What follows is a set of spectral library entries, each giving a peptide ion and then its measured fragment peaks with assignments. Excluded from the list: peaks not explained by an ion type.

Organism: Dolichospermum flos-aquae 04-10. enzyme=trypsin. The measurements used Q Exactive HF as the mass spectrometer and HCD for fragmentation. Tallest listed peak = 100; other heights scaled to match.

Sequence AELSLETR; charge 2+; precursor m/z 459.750
m/z=102.056 rel=36 label=imm(E)
m/z=112.088 rel=2 label=imm(R-NH3)
m/z=158.093 rel=8 label=y1-NH3
m/z=173.093 rel=97 label=a2
m/z=173.129 rel=12 label=int. LS-CO
m/z=175.120 rel=18 label=y1
m/z=183.114 rel=2 label=int. LS-H2O
m/z=201.088 rel=79 label=b2
m/z=201.124 rel=12 label=int. LS
m/z=215.140 rel=6 label=int. EL-CO
m/z=225.124 rel=3 label=int. EL-H2O
m/z=231.099 rel=1 label=int. ET
m/z=243.135 rel=3 label=int. EL
m/z=259.141 rel=12 label=y2-NH3
m/z=276.168 rel=50 label=y2
m/z=296.199 rel=4 label=int. LSL-H2O
m/z=312.157 rel=3 label=int. ELS-H2O
m/z=314.172 rel=3 label=b3
m/z=314.209 rel=1 label=int. LSL
m/z=330.167 rel=3 label=int. ELS
m/z=344.184 rel=1 label=int. LET
m/z=383.193 rel=1 label=b4-H2O
m/z=387.200 rel=4 label=y3-H2O
m/z=388.183 rel=4 label=y3-NH3
m/z=405.211 rel=21 label=y3
m/z=431.214 rel=1 label=int. SLET
m/z=501.269 rel=2 label=y4-NH3
m/z=518.296 rel=33 label=y4
m/z=587.317 rel=5 label=y5-H2O
m/z=588.302 rel=3 label=y5-NH3
m/z=605.328 rel=99 label=y5
m/z=700.401 rel=7 label=y6-H2O
m/z=718.412 rel=100 label=y6
m/z=829.446 rel=6 label=y7-H2O
m/z=847.456 rel=6 label=y7
Confidence: confident, 99%

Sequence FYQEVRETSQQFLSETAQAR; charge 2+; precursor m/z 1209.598
m/z=136.076 rel=19 label=imm(Y)
m/z=175.120 rel=34 label=y1
m/z=246.157 rel=23 label=y2
m/z=374.216 rel=21 label=y3
m/z=445.254 rel=31 label=y4
m/z=546.302 rel=64 label=y5
m/z=675.345 rel=31 label=y6
m/z=762.377 rel=100 label=y7
m/z=875.462 rel=57 label=y8
m/z=1022.532 rel=63 label=y9
m/z=1053.515 rel=12 label=b8
m/z=1133.565 rel=13 label=y10-NH3
m/z=1150.590 rel=49 label=y10
m/z=1200.594 rel=28 label=p-H2O++
m/z=1201.092 rel=50 label=p-H2O++ iso1
m/z=1261.625 rel=8 label=y11-NH3
m/z=1268.608 rel=9 label=b10
m/z=1278.651 rel=27 label=y11
m/z=1365.682 rel=56 label=y12
m/z=1466.729 rel=53 label=y13
m/z=1543.738 rel=6 label=b12
m/z=1578.759 rel=6 label=y14-NH3
m/z=1595.773 rel=36 label=y14
Confidence: confident, 99%

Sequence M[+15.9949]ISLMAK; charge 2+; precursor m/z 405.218
m/z=104.054 rel=29 label=imm(M)
m/z=129.103 rel=100 label=y1-H2O
m/z=130.087 rel=68 label=y1-NH3
m/z=147.113 rel=83 label=y1
m/z=200.140 rel=11 label=y2-H2O
m/z=201.124 rel=26 label=y2-NH3
m/z=218.151 rel=76 label=y2
m/z=233.133 rel=71 label=a2
m/z=261.128 rel=9 label=b2
m/z=284.162 rel=7 label=b3-CH4SO
m/z=332.165 rel=25 label=y3-NH3
m/z=349.192 rel=43 label=y3
m/z=373.218 rel=8 label=p-CH4SO++
m/z=397.246 rel=10 label=b4-CH4SO
m/z=462.277 rel=11 label=y4
m/z=528.289 rel=9 label=b5-CH4SO
m/z=549.309 rel=56 label=y5
m/z=599.324 rel=8 label=b6-CH4SO
m/z=662.392 rel=9 label=y6
Confidence: confident, 99%

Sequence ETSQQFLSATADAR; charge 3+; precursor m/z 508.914
m/z=101.071 rel=10 label=imm(Q)
m/z=102.055 rel=6 label=a1
m/z=120.081 rel=74 label=imm(F)
m/z=131.081 rel=7 label=int. SA-CO
m/z=145.097 rel=5 label=int. AT-CO
m/z=158.092 rel=6 label=y1-NH3
m/z=159.076 rel=6 label=int. SA
m/z=173.092 rel=7 label=int. AT
m/z=173.128 rel=5 label=int. LS-CO
m/z=175.119 rel=20 label=y1
m/z=198.087 rel=7 label=int. SQ-H2O
m/z=201.123 rel=5 label=int. LS
m/z=203.102 rel=6 label=a2
m/z=213.087 rel=8 label=b2-H2O
m/z=216.098 rel=15 label=int. SQ
m/z=229.130 rel=8 label=y2-NH3
m/z=246.156 rel=100 label=y2
m/z=257.124 rel=5 label=int. QQ
m/z=299.135 rel=4 label=int. TSQ-H2O
m/z=317.145 rel=5 label=int. TSQ
m/z=344.156 rel=11 label=y3-NH3
m/z=361.182 rel=13 label=y3
m/z=428.177 rel=13 label=b4-H2O
m/z=432.219 rel=19 label=y4
m/z=445.203 rel=7 label=int. TSQQ
m/z=446.188 rel=4 label=b4
m/z=533.267 rel=35 label=y5
m/z=556.236 rel=18 label=b5-H2O
m/z=574.246 rel=12 label=b5
m/z=586.294 rel=6 label=y6-H2O
m/z=604.304 rel=24 label=y6
m/z=673.326 rel=16 label=y7-H2O
m/z=691.336 rel=71 label=y7
m/z=703.303 rel=9 label=b6-H2O
m/z=721.316 rel=6 label=b6
m/z=786.408 rel=5 label=y8-H2O
m/z=804.417 rel=11 label=y8
Confidence: confident, 99%